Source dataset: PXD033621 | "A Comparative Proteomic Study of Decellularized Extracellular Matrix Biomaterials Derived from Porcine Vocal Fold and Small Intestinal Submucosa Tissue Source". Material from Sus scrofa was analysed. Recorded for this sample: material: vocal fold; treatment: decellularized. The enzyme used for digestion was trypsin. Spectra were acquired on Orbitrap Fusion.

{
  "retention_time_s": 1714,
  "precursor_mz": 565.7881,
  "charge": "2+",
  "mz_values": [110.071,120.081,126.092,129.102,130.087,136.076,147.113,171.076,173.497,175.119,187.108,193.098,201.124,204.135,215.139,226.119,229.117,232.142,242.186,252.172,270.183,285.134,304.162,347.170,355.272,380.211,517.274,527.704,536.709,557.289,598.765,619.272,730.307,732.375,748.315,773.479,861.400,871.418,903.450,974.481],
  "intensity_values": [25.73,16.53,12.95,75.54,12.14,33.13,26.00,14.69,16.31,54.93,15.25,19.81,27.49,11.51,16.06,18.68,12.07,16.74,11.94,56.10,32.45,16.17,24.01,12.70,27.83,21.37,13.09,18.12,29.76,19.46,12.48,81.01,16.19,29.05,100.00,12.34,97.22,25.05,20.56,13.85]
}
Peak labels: 175.119 [y1] | 304.162 [y2] | 619.272 [y5] | 748.315 [y6] | 861.400 [y7] | 974.481 [y8] | 270.183 [b2] | 730.307 [y6-H2O] | 252.172 [b2-H2O] | 129.102 [a1] | 242.186 [a2] | 355.272 [a3]
Top hit: [Formyl]-KLLEGEEER - 0.75; else K[Formyl]LLEGEEER - 0.10
These differ only in where the modification sits.
Observed mass: 1129.562 Da